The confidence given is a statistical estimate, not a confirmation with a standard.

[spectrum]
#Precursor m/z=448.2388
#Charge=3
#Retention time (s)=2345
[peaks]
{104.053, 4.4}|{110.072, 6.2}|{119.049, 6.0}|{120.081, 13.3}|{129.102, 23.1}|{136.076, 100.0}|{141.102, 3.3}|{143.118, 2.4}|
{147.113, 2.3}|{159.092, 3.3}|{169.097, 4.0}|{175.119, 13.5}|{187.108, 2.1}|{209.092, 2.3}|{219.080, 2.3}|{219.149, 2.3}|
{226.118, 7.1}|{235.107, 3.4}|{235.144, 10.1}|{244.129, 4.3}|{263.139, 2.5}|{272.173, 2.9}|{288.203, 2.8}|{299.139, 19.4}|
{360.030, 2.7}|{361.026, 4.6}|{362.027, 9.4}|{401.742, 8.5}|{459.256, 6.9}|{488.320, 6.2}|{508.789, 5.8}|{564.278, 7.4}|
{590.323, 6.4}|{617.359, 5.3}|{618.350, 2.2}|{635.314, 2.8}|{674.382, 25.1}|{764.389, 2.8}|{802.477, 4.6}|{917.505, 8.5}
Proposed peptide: YYVDKGESLLR
Confidence: almost certain
PTMs: none
Molecular formula: C61H95N15O19
Calculated monoisotopic mass: 1341.6929 Da
Precursor mass error: +1.3 ppm
Bond coverage: 9 of 10
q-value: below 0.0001
Organism: Myxococcus xanthus
Measured neutral mass: 1341.695 Da
Stretches of unproven order: S8-L9
Fragment matches: y1 175.119; y2 288.203; y4 488.320; y5 617.359; y6 674.382; y7 802.477; y7^2 401.742; y8 917.505; y8^2 459.256; y9^2 508.789; y10^2 590.323; a2 299.139; internal-YV-CO 235.144; internal-DK 244.129; internal-YV 263.139; imm Y 136.076

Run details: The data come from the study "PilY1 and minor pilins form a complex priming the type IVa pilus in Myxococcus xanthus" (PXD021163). The sample was prepared from Myxococcus xanthus DK 1622. The sample: strain: DK1622 derivative. The digestion used trypsin. The instrument was Q Exactive.